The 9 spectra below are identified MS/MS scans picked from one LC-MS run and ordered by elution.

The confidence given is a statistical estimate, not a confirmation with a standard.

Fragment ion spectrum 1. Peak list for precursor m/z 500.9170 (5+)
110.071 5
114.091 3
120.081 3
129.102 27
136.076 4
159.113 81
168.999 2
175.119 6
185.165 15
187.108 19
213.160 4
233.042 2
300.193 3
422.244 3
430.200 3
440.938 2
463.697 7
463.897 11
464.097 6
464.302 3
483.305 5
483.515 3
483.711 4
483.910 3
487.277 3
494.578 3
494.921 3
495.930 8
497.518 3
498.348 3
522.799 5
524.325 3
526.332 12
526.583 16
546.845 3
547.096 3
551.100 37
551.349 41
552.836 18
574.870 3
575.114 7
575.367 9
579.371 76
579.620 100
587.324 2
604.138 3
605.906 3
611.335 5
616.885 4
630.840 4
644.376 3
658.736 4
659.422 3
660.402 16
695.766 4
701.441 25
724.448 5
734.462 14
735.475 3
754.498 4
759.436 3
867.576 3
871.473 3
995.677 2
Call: SVIVKSRGIIKSKGYILQAKRR
Confidence: highly likely, 90%
Peak identities: 136.076 [imm Y], 159.113 [a2], 175.119 [y1], 187.108 [b2], 300.193 [b3], 463.697 [y20(5+)], 463.897 [y20(5+) 13C], 464.097 [y20(5+) 13C2], 464.302 [y20(5+) 13C3], 483.305 [y12(3+)], 497.518 [p-17(5+)], 524.325 [y8(2+)], 552.836 [y9(2+)], 616.885 [y10(2+)], 658.736 [y17(3+)], 660.402 [y11(2+)], 701.441 [y18(3+)], 724.448 [y12(2+)], 734.462 [y19(3+)]

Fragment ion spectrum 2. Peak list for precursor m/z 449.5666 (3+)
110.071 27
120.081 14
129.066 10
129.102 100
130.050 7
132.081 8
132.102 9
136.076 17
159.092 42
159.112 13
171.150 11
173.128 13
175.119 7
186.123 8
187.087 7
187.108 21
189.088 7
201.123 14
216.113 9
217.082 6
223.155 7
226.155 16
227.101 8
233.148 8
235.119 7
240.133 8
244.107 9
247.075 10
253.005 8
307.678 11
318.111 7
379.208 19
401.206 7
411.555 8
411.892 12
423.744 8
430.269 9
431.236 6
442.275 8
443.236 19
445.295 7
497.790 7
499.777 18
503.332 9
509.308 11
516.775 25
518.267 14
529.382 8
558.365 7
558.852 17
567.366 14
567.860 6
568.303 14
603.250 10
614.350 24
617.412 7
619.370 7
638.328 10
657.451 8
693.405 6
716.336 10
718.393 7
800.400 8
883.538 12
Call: AGWADKYHGKTI
Confidence: almost certain, 99%
Peak identities: 110.071 [imm H], 129.066 [b2], 132.102 [y1], 136.076 [imm Y], 159.092 [imm W], 201.123 [y4-17(2+)], 233.148 [y2], 423.744 [y7(2+)], 516.775 [y9(2+)], 638.328 [y11(2+)], 718.393 [y6]

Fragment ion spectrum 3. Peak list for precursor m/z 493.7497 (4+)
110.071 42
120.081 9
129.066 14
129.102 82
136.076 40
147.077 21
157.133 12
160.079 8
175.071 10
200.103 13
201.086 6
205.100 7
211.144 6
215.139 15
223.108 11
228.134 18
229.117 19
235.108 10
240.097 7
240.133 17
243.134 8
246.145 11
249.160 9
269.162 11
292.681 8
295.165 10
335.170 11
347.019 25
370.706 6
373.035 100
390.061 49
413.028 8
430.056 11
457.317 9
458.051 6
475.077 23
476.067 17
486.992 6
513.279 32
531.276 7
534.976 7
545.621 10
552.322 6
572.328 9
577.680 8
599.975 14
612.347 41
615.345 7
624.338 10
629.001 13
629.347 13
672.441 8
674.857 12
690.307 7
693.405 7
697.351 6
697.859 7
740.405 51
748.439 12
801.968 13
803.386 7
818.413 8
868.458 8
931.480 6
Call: SSYLQKKSDVEDHSVHL
Confidence: highly likely, 90%
Peak identities: 110.071 [imm H], 136.076 [imm Y], 147.077 [a2], 175.071 [b2], 228.134 [y4(2+)], 269.162 [y2], 545.621 [y14(3+)], 599.975 [y15(3+)], 697.351 [y12(2+)], 697.859 [y12(2+) 13C]

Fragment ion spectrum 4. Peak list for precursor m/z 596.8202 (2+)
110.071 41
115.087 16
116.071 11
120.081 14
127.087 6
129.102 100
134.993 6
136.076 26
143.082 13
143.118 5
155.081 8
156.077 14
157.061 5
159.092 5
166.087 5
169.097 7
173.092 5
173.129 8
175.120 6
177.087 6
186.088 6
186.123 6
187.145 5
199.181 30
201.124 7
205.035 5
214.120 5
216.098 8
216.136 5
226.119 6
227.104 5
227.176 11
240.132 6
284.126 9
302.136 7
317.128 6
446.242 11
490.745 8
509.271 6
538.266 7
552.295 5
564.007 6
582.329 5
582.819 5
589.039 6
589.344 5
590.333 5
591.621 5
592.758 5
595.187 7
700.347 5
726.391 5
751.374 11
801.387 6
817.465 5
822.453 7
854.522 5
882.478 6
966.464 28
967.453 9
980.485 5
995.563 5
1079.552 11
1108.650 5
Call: LLSQNQGGKTF
Confidence: almost certain, 99%
Peak identities: 120.081 [imm F], 166.087 [y1], 199.181 [a2], 227.176 [b2], 509.271 [y5], 751.374 [y7], 966.464 [y9], 1079.552 [y10]

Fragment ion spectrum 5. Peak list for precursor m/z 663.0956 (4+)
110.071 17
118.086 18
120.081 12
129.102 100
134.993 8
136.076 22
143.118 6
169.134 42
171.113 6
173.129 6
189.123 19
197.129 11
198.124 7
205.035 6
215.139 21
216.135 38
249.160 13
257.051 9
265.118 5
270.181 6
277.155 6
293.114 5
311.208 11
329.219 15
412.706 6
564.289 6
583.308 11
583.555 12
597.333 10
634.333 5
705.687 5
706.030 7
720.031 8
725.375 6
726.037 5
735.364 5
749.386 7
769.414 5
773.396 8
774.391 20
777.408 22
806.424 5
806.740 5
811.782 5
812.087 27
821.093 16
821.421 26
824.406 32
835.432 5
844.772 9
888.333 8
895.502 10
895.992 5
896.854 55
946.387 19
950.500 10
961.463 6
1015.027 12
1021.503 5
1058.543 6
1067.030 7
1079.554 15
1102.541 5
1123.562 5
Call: SKLYEEGSNKRLFNVDRHVGMAV
Confidence: highly likely, 90%
Peak identities: 110.071 [imm H], 118.086 [y1], 120.081 [imm F], 136.076 [imm Y], 171.113 [y2-18], 189.123 [y2], 198.124 [b2-18], 216.135 [b2], 311.208 [b3-18], 329.219 [b3], 720.031 [y19(3+)], 725.375 [b18(3+)], 769.414 [y7], 774.391 [y20(3+)], 777.408 [b20(3+)], 812.087 [y21(3+)], 821.093 [b21(3+)], 821.421 [b21(3+) 13C], 844.772 [b22(3+)], 950.500 [y17(2+)], 1015.027 [y18(2+)], 1079.554 [y19(2+)]

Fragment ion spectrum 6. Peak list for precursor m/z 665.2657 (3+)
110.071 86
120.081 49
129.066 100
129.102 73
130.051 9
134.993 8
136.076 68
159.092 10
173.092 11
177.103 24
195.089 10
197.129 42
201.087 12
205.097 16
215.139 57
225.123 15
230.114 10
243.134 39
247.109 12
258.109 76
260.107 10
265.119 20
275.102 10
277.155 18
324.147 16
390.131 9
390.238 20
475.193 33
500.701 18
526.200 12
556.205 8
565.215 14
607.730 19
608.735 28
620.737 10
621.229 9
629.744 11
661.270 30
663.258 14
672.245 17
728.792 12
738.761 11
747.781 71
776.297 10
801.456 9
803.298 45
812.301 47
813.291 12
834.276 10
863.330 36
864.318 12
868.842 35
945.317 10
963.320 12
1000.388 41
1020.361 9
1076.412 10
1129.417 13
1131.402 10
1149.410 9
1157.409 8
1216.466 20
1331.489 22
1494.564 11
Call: GAELEYDSEHSDWHGFD
Confidence: almost certain, 99%
Peak identities: 110.071 [imm H], 120.081 [imm F], 129.066 [b2], 136.076 [imm Y], 159.092 [imm W], 173.092 [int(AE-28)], 177.103 [int(GF-28)], 195.089 [int(HG)], 201.087 [int(AE)], 205.097 [int(GF)], 215.139 [int(EL-28)], 225.123 [int(EL-18)], 230.114 [a3], 243.134 [int(EL)], 258.109 [b3], 324.147 [int(WH)], 475.193 [y4], 500.701 [y8(2+)], 526.200 [int(HSDW)], 565.215 [y9(2+)], 608.735 [y10(2+)], 661.270 [y5], 747.781 [y12(2+)], 776.297 [y6], 803.298 [y13-18(2+)], 812.301 [y13(2+)], 863.330 [y7], 868.842 [y14(2+)], 1000.388 [y8], 1129.417 [y9], 1216.466 [y10], 1331.489 [y11], 1494.564 [y12]

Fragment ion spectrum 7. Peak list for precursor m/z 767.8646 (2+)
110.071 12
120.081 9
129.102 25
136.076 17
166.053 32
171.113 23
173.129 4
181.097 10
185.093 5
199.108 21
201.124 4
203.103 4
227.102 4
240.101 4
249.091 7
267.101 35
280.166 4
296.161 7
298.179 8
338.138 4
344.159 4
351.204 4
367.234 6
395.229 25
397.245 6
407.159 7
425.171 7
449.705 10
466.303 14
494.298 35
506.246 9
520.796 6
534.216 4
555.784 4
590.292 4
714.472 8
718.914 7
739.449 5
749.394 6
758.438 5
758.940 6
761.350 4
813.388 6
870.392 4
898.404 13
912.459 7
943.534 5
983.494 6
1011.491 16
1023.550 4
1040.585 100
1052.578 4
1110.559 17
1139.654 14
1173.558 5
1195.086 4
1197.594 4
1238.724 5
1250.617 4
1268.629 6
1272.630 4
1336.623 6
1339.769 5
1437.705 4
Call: PTYGDLNHLVSATM[Oxidation]
Confidence: almost certain, 99%
Peak identities: 110.071 [imm H], 136.076 [imm Y], 166.053 [y1], 171.113 [a2], 181.097 [b2-18], 199.108 [b2], 203.103 [y2-64], 249.091 [y2-18], 267.101 [y2], 338.138 [y3], 344.159 [b3-18], 407.159 [y4-18], 425.171 [y4], 449.705 [b8(2+)], 506.246 [b9(2+)], 534.216 [b5], 555.784 [b10(2+)], 590.292 [b11-18(2+)], 761.350 [b7], 898.404 [b8], 983.494 [y9-18], 1011.491 [b9], 1110.559 [b10], 1173.558 [y11], 1197.594 [b11], 1250.617 [b12-18], 1268.629 [b12], 1272.630 [y12-64], 1336.623 [y12]

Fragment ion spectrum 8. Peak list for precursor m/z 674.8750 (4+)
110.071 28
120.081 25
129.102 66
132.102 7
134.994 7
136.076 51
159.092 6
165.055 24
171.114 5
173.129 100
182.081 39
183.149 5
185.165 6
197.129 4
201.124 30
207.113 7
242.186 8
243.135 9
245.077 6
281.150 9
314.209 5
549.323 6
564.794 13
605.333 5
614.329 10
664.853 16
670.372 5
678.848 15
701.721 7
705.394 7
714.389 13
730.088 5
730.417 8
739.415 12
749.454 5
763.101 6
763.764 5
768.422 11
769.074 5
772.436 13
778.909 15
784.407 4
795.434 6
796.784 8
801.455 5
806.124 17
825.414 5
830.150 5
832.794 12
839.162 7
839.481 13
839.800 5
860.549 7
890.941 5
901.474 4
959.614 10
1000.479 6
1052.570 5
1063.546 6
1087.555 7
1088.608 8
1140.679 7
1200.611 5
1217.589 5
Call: SILYDERSVHKVEPITKHIGLVY
Confidence: highly likely, 90%
Peak identities: 110.071 [imm H], 136.076 [imm Y], 171.114 [int(IG)], 173.129 [a2], 182.081 [y1], 201.124 [b2], 245.077 [int(DE)], 281.150 [y2], 314.209 [b3], 664.853 [b11(2+)], 670.372 [p-18(4+)], 714.389 [b12(2+)], 768.422 [b20(3+)], 778.909 [b13(2+)], 806.124 [b21(3+)], 832.794 [y21(3+)], 1063.546 [b9], 1140.679 [y10], 1200.611 [b10]

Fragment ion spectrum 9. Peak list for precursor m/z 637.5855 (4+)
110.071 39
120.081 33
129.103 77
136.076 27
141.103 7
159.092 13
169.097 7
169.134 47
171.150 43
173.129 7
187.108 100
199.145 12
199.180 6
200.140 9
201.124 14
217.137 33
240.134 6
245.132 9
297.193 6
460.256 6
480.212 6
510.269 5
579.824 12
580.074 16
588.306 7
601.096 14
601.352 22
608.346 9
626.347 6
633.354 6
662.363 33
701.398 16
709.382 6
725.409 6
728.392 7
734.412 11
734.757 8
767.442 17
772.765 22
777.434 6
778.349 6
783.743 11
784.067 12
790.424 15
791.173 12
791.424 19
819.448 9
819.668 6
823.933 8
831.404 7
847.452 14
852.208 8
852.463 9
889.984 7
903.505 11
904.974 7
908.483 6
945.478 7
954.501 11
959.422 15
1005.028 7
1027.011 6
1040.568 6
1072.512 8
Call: VVPAKYLDEDTIYHLQPSGRFV
Confidence: highly likely, 90%
Peak identities: 110.071 [imm H], 120.081 [imm F], 136.076 [imm Y], 171.150 [a2], 199.145 [b2], 297.193 [int(PAK)], 460.256 [int(PAKY)], 662.363 [y6], 709.382 [y12(2+)], 783.743 [y20(3+)], 790.424 [y7], 903.505 [y8], 945.478 [y16(2+)], 1027.011 [y17(2+)], 1040.568 [y9]

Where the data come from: Species listed for the study: Escherichia coli and Homo sapiens. Sample details: strain: A549; material: cells. A protease was not used on the sample before the peptides were measured. The instrument in this experiment was Orbitrap Exploris 480; ions were fragmented by HCD.